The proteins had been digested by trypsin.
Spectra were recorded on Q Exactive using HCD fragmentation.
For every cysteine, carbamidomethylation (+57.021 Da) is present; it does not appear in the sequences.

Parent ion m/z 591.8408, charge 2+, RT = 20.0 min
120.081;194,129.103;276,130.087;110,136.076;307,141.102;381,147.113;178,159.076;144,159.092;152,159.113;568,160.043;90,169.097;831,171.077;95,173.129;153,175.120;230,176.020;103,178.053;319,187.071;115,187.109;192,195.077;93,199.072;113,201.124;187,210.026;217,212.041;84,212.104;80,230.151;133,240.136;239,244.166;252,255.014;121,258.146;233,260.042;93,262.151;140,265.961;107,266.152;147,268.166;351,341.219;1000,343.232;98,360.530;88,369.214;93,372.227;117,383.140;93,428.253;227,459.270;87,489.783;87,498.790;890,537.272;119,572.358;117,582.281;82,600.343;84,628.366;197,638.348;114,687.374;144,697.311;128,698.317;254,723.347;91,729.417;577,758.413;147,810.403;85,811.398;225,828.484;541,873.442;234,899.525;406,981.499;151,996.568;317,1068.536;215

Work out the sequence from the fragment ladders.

Precursor m/z 591.8408 at 2+ works out to 1181.667 Da neutral mass.

y series, read from the C-terminus, starting from water plus a proton (19.018):
y1 147.113: +128.095 = K
y2 244.166: +97.053 = P
y3 341.219: +97.053 = P
y4 428.253: +87.034 = S
y6 628.366: +200.113 = a gap that fits L/I + S, or T + V (order open)
y7 729.417: +101.051 = T
y8 828.484: +99.067 = V
y9 899.525: +71.041 = A
y10 996.568: +97.043 = P
MH+ - last y ion: 186.11 = a gap that fits S + V (order open)

These steps get as far as [186.11]PAVT[200.113]SPPK, leaving the gaps open.

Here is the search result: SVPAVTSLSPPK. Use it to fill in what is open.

SV accounts for the 186.11 gap (calc. 186.100).
SL accounts for the 200.113 gap (calc. 200.116).
Its calculated mass is 1181.666 Da, and the precursor gives 1181.667.

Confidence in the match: 99%
Peak annotations: y1-H2O at 129.103; y1-NH3 at 130.087; y1 at 147.113; a2 at 159.113; b2-H2O at 169.097; int. VT-CO at 173.129; b2 at 187.109; int. VT at 201.124; y2 at 244.166; b3-H2O at 266.152; int. VPA at 268.166; y3 at 341.219; int. PAVT at 369.214; y4 at 428.253; y10-H2O++ at 489.783; y10++ at 498.790; y6 at 628.366; y7 at 729.417; y8 at 828.484; y9 at 899.525; y10 at 996.568